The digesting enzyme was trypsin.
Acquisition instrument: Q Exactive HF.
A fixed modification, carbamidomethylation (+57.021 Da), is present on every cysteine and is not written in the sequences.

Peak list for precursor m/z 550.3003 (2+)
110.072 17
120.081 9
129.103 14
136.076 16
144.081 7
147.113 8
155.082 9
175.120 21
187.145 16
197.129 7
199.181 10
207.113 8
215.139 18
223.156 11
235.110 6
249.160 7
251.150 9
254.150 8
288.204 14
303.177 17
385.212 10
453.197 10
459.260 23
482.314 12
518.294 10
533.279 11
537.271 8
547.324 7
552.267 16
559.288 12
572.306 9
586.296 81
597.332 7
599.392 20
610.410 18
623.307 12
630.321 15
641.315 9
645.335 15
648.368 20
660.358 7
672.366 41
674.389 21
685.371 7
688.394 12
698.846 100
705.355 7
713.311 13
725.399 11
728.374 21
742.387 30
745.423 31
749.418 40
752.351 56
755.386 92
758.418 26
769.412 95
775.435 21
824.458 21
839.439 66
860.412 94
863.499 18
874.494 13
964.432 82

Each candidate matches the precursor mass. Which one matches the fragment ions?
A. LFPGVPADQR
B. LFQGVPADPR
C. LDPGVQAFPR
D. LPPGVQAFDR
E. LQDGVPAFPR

Final answer: A, LFPGVPADQR. A count of matched b and y ions gives 6 for A, 2 for B, 1 for C, 1 for D and 1 for E.

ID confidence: confident, 99%
Assigned peaks: 586.296 -> y5, 839.439 -> y8, 742.387 -> y7, 175.120 -> y1, 303.177 -> y2, 120.081 -> imm F, 685.371 -> y6